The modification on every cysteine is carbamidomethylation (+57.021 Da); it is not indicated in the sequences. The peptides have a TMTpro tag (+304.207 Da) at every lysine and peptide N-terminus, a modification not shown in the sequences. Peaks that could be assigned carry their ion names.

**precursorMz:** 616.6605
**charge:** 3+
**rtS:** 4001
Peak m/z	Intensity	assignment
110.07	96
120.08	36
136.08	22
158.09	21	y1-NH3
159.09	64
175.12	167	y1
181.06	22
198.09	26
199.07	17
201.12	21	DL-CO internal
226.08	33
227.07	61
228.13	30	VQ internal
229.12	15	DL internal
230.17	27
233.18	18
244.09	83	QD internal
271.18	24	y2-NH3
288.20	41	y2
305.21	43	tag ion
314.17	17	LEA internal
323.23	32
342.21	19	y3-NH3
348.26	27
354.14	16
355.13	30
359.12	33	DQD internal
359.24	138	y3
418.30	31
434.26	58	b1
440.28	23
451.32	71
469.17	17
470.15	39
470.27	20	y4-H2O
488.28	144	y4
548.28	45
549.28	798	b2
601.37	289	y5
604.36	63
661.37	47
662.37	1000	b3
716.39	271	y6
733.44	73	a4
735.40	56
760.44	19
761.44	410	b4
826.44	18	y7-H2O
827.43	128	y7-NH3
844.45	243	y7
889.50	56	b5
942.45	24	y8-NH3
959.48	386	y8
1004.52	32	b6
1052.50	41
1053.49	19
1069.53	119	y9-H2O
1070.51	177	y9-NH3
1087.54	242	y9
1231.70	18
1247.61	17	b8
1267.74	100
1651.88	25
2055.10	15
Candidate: EDLVQDQDLEAIR
Confidence: almost certain
Also possible: nothing close
PTMs: only the fixed ones
Formula: C72[13C]7H131N19[15N]2O29
Calculated mass: 1846.9597 Da
Error: -0.0 ppm
Matched intensity: 82%
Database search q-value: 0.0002
Organism: Rattus norvegicus
Neutral mass: 1846.960 Da
Order not fixed by the main ion series: none

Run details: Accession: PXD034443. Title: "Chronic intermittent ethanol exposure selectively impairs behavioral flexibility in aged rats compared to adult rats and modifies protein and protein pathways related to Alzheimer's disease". Biological source: Rattus norvegicus. Protein cleavage by trypsin. MS used: Q Exactive HF.